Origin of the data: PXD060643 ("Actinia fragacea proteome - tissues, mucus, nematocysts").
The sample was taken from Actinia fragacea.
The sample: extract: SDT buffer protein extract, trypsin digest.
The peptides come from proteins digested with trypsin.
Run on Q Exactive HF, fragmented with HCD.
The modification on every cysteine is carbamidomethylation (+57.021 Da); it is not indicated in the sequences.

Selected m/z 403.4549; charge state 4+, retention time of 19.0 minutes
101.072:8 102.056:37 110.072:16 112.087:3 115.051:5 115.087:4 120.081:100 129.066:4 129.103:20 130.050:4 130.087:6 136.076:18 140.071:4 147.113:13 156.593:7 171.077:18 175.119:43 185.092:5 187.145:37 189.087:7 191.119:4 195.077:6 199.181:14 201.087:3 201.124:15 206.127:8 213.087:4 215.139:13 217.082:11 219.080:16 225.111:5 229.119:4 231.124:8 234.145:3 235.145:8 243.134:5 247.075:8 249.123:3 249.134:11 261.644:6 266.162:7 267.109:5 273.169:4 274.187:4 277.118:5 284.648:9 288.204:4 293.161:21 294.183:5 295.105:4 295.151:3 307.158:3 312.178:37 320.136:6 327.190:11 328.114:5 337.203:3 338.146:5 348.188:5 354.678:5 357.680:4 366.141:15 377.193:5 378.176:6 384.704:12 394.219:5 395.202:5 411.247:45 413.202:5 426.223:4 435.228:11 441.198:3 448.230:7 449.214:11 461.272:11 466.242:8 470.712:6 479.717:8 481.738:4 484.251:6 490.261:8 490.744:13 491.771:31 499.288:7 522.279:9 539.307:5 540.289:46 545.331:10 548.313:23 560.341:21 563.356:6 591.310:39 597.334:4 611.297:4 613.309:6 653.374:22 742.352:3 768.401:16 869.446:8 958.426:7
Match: KHEAFETDLEVHR - 0.99
Modifications: none
Monoisotopic mass: 1609.7849 Da
Mass error: +3.5 ppm
Explained intensity: 57%
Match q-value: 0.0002
From protein: Spectrin alpha chain, non-erythrocytic 1-like (LOC116308157, A0A6P8J9G7)
Location: 1857-1869
What each peak is: 175.119 -> y(1)+ +R | 312.178 -> y(2)+ +H | 156.593 -> y(2)++ | 411.247 -> y(3)+ +V | 206.127 -> y(3)++ | 540.289 -> y(4)+ +E | 653.374 -> y(5)+ +L | 327.190 -> y(5)++ | 768.401 -> y(6)+ +D | 384.704 -> y(6)++ | 869.446 -> y(7)+ +T | 435.228 -> y(7)++ | 449.214 -> y(11)+++ | 266.162 -> b(2)+ +KH | 395.202 -> b(3)+ +E | 466.242 -> b(4)+ +A | 613.309 -> b(5)+ +F | 307.158 -> b(5)++ | 742.352 -> b(6)+ +E | 958.426 -> b(8)+ +TD | 479.717 -> b(8)++ | 295.151 -> y(2)-NH3+ | 394.219 -> y(3)-NH3+ | 522.279 -> y(4)-H2O+ | 261.644 -> y(4)-H2O++ | 426.223 -> y(7)-H2O++ | 490.744 -> y(8)-H2O++ | 249.134 -> b(2)-NH3+ | 377.193 -> b(3)-H2O+ | 378.176 -> b(3)-NH3+ | 448.230 -> b(4)-H2O+ | 225.111 -> b(4)-NH3++ | 413.202 -> b(7)-H2O++ | 470.712 -> b(8)-H2O++ | 189.087 -> internal TD-CO | 201.087 -> internal EA | 201.124 -> internal DL-CO | 215.139 -> internal LE-CO | 217.082 -> internal TD | 229.119 -> internal DL | 243.134 -> internal LE | 249.123 -> internal FE-CO | 267.109 -> internal HE | 277.118 -> internal FE | 320.136 -> internal HEA-H2O | 338.146 -> internal HEA | 102.056 -> Imm-E | 110.072 -> Imm-H | 112.087 -> Imm-R-NH3 | 120.081 -> Imm-F